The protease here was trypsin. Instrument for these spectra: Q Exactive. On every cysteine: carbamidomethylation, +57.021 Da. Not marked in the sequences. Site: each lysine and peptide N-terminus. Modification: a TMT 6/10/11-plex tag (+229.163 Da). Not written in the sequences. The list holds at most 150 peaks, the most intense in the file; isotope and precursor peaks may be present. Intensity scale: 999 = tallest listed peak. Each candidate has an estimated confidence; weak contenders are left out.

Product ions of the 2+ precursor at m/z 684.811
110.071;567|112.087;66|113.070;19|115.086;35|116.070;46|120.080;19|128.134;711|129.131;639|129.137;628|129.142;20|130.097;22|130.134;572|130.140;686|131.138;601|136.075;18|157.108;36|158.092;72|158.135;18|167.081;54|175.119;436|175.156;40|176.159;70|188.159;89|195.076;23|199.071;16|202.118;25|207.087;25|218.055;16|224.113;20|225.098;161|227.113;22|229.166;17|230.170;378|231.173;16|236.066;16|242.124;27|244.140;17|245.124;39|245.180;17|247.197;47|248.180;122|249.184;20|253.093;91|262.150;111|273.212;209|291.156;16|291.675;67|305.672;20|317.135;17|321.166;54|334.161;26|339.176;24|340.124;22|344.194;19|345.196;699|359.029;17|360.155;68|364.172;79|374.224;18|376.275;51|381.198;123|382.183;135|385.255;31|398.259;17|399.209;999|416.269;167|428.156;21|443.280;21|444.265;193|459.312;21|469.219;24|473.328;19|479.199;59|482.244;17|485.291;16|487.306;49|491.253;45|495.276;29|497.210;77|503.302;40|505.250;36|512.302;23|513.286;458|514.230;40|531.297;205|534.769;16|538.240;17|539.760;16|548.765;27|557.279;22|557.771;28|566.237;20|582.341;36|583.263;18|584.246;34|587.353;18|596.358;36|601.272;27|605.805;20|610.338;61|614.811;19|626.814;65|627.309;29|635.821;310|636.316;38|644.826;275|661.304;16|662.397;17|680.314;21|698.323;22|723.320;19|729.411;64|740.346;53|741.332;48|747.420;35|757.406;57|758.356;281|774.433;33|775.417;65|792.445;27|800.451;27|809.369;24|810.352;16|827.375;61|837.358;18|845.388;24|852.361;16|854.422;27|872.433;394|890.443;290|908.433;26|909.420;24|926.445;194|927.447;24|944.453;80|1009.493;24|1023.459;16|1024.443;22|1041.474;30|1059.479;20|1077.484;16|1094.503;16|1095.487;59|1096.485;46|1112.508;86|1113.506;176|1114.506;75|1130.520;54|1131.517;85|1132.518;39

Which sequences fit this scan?
DVS[Phospho]PFDHSR, probability 0.99

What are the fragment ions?
* 399.209 = y3
* 128.134 = tag reporter
* 345.196 = b1
* 130.140 = tag reporter
* 129.131 = tag reporter
* 129.137 = tag reporter
* 131.138 = tag reporter
* 130.134 = tag reporter
* 110.071 = immonium H
* 513.286 = b3-H3PO4
* 175.119 = y1
* 872.433 = b6-H3PO4
* 230.170 = intact tag
* 635.821 = precursor-H3PO4++
* 758.356 = y6
* 926.445 = y8-H3PO4
* 444.265 = b2
* 416.269 = a2
* 225.098 = int. HS
* 382.183 = y3-NH3
* 381.198 = y3-H2O
* 262.150 = y2
* 253.093 = int. DH
* 497.210 = y4-NH3
* 158.092 = y1-NH3
* 360.155 = int. PFD
* 112.087 = immonium R-NH3
* 610.338 = b4-H3PO4
* 827.375 = y7-H3PO4
* 757.406 = b5-H3PO4
* 740.346 = y6-H2O
* 741.332 = y6-NH3
* 514.230 = y4
* 245.124 = y2-NH3
* 505.250 = b7-H3PO4++
* 157.108 = y1-H2O
* 584.246 = int. PFDHS
* 548.765 = b8-H3PO4++
* 207.087 = int. HS-H2O
* 1009.493 = b7-H3PO4
* 927.447 = y8-H3PO4 isotope
* 340.124 = int. DHS
* 129.142 = tag reporter
* 120.080 = immonium F
* 583.263 = a3
* 244.140 = y2-H2O
* 231.173 = intact tag isotope
* 661.304 = y5

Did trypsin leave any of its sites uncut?
The peptide contains none.

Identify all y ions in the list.
y1, y2, y3, y4, y5 and y6.

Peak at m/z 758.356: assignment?
The peak at m/z 758.356 is y6: the last 6 residues (PFDHSR), charge 1+.

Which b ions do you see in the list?
b1 and b2.